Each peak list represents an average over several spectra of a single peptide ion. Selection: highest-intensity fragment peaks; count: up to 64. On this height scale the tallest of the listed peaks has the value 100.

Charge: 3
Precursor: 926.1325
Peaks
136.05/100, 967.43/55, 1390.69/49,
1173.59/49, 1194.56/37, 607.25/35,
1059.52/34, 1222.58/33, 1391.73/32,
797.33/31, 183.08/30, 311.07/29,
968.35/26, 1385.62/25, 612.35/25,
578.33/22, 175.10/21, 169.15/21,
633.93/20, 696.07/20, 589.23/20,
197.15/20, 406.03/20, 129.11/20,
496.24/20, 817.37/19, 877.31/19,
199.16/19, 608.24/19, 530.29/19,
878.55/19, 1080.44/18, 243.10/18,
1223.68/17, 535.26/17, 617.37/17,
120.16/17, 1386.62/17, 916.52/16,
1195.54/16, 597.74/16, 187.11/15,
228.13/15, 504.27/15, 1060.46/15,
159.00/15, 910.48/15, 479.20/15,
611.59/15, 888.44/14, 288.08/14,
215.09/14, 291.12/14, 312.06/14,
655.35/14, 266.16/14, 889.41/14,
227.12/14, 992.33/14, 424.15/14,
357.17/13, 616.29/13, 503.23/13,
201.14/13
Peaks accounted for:
136.05: immonium Y
967.43: y9
1390.69: y13
1194.56: y11
607.25: b5
1391.73: y13 13C
797.33: y7
968.35: y9 13C
612.35: b11²⁺
696.07: y13²⁺
589.23: b5-H2O
406.03: y4
129.11: y1-H2O
817.37: b7
1080.44: y10
243.10: b2
535.26: y5
916.52: y16²⁺
1195.54: y11 13C
597.74: y11²⁺
910.48: y8
479.20: b4
888.44: b8
215.09: a2
291.12: y3
616.29: y6-H2O
Suggested sequence: IEVHQPIAGN[Deamidated]YYPVNLGIYVEDGSK (moderate, 75%) or IEVHQPIAGNYYPVN[Deamidated]LGIYVEDGSK (very low, 20%)

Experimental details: Sampled organism(s): Zea mays. The peptide ions were fragmented by HCD. The fragment scans are low resolution (about ±0.5 m/z).